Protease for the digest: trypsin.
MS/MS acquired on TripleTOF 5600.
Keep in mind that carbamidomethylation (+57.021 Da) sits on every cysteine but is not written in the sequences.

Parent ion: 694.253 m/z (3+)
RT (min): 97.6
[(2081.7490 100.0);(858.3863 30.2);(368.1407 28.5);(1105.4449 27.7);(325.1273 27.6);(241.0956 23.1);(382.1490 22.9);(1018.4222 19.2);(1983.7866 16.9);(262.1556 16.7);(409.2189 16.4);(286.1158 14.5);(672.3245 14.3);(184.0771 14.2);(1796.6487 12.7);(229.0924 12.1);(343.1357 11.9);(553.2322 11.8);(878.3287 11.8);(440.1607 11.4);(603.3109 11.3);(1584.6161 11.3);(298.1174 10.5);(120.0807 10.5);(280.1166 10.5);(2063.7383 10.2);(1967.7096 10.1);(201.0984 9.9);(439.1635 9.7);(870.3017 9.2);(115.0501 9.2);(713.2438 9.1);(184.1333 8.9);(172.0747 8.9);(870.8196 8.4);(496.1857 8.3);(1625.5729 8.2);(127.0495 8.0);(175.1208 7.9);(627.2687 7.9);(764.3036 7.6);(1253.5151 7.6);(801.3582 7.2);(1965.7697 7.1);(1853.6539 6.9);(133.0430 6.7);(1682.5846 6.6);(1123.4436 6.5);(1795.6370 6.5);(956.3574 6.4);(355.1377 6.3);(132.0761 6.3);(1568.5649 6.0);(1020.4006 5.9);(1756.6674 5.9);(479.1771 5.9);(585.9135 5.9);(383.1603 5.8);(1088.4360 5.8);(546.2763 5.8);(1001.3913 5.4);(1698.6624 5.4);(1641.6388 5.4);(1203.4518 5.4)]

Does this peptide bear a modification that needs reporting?
Yes. On the peptide: phosphorylation on S17.

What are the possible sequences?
{"GGGGGGGGGGCFSCGES(+79.97)GHFSR": 0.99}

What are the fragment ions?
{"y8-H3PO4+": 858.3863, "y10-H3PO4+": 1105.4449, "b6-H2O+": 325.1273, "b7-H2O+": 382.1490, "y9-H3PO4+": 1018.4222, "y2+": 262.1556, "y3+": 409.2189, "b5+": 286.1158, "y6-H3PO4+": 672.3245, "y17+ isotope": 1796.6487, "b4+": 229.0924, "b6+": 343.1357, "y10-H3PO4++": 553.2322, "b12+": 878.3287, "y5+": 603.3109, "F immonium": 120.0807, "a4+": 201.0984, "b8-H2O+": 439.1635, "b2+": 115.0501, "b11-H2O+": 713.2438, "b3+": 172.0747, "b9-H2O+": 496.1857, "y1+": 175.1208, "y7-H3PO4+": 801.3582, "C(cam) immonium": 133.0430, "y17+": 1795.6370, "y8+": 956.3574, "y4+": 546.2763}

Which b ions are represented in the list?
b2, b3, b4, b5, b6 and b12.

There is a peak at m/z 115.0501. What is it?
mz=115.0501; ion=b2+; description=the first 2 residues (GG), charge 1+